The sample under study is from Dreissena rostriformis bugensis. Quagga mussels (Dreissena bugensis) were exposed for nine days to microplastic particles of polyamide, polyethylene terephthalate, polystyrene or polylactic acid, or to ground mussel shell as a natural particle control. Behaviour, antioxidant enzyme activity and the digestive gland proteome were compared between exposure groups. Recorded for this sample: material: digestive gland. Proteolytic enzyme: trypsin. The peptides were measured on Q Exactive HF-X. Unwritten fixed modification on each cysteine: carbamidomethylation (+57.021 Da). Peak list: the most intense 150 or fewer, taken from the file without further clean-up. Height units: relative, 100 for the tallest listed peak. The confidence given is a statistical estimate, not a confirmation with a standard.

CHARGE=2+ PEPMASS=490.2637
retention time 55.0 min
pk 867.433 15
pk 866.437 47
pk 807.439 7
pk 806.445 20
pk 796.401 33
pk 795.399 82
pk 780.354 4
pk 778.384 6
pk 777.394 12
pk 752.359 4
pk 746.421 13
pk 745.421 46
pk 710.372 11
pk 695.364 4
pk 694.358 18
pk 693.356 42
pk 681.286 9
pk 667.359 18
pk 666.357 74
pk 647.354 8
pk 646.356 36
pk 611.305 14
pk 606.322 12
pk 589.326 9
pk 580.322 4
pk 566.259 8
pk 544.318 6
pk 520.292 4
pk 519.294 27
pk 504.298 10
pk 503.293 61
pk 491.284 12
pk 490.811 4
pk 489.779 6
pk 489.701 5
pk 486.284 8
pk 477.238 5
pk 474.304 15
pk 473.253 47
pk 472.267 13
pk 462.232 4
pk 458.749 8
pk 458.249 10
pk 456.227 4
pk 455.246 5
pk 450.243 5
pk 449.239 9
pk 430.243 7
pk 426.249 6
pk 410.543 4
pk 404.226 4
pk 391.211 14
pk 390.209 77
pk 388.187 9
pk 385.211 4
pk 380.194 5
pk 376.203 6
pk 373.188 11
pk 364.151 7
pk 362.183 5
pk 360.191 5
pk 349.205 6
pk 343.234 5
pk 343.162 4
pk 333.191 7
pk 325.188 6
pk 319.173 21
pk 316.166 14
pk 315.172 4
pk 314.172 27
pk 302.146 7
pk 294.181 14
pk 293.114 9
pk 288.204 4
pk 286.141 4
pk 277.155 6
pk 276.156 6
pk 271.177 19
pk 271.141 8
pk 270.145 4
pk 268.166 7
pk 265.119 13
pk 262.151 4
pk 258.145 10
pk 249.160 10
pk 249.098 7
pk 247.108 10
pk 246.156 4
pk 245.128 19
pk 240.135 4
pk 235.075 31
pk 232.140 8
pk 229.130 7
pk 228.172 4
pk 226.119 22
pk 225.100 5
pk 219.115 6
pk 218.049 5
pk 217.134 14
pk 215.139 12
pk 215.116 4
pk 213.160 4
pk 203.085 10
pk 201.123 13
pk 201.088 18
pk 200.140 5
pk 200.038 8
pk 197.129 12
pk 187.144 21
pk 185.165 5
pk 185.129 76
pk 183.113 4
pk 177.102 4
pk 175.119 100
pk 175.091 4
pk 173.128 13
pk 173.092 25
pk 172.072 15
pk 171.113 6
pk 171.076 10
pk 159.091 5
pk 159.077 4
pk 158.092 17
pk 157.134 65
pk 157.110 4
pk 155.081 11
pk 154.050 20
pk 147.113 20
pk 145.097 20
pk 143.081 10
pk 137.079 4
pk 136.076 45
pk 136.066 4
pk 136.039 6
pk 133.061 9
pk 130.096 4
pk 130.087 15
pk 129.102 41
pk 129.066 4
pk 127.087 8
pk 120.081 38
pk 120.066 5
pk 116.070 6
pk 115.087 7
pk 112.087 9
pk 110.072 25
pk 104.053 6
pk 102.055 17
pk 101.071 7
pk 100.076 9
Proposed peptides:
1) LAEYIASGR - 0.99
PTMs: none
Molecular formula: C43H70N12O14
Precursor mass error: -0.6 ppm
Matched intensity: 44%
Cleavages seen: 8 of 8
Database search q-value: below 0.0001
From protein: Methyltransferase type 11 domain-containing protein (DPMN_154482, A0A9D4J956)
Protein positions: 82-90
Precursor neutral mass: 978.513 Da
Order not shown by the fragments: none
Interpreted peaks: 175.119 is y1, 232.140 is y2, 319.173 is y3, 390.209 is y4, 503.293 is y5, 666.357 is y6, 795.399 is y7, 866.437 is y8, 185.129 is b2, 314.172 is b3, 477.238 is b4, 157.110 is y1-H2O, 158.092 is y1-NH3, 215.116 is y2-NH3, 302.146 is y3-NH3, 777.394 is y7-H2O, 157.134 is a2, 449.239 is a4, 159.077 is internal-AS, 173.092 is internal-AE-CO, 201.088 is internal-AE, 249.160 is internal-YI-CO, 265.119 is internal-EY-CO, 277.155 is internal-YI, 293.114 is internal-EY, 364.151 is internal-AEY, 102.055 is imm. E, 112.087 is imm. R-NH3, 136.076 is imm. Y, 137.079 is imm. Y 13C, 315.172 is b3 13C, 391.211 is y4 13C, 450.243 is a4 13C, 504.298 is y5 13C, 667.359 is y6 13C, 796.401 is y7 13C, 867.433 is y8 13C